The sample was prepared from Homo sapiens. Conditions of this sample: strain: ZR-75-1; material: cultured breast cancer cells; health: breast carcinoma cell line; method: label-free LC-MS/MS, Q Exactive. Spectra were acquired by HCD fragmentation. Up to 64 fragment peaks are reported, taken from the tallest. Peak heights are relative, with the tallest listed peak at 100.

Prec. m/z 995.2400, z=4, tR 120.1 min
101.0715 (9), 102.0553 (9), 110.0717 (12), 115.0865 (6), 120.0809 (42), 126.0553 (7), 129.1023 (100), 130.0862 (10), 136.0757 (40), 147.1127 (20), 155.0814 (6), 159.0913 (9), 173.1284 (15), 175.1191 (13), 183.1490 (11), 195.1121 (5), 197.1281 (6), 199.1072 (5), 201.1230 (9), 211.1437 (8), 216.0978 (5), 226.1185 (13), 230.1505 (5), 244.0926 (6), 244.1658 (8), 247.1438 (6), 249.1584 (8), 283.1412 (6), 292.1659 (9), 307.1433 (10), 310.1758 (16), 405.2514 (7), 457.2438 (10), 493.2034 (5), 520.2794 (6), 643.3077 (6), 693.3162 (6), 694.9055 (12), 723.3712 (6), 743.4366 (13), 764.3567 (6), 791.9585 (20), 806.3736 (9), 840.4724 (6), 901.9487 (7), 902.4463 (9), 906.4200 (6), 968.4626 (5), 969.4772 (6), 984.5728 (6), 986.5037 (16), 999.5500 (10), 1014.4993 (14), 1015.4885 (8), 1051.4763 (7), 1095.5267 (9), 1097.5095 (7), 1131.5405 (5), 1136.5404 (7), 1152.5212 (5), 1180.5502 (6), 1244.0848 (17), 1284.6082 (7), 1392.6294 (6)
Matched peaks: 147.1127 = y1+ +K; 310.1758 = y2+ +Y; 457.2438 = y3+ +F; 643.3077 = y5+ +GE; 806.3736 = y6+ +Y; 1392.6294 = y11+; 1244.0848 = y20++; 292.1659 = b2+ +KY; 405.2514 = b3+ +I; 520.2794 = b4+ +D; 906.4200 = b7+ +QEE; 129.1023 = y1-H2O+; 130.0862 = y1-NH3+; 101.0715 = imm(Q); 102.0553 = imm(E); 120.0809 = imm(F); 136.0757 = imm(Y); 159.0913 = imm(W)
Top hit: KYIDQEELNKTKPIWTRNPDDITNEEYGEFYK at M+1, good
PTMs: none | Elemental formula: C179H266N44O59 | Theoretical neutral mass: 3975.9167 Da | Bond coverage: 11 of 31 | From protein: Heat shock protein HSP 90-alpha (HSP90AA1, P07900) | Residues: 283-314 | Protein's organism: Homo sapiens | Measured neutral mass: 3976.931 Da (M+1 peak)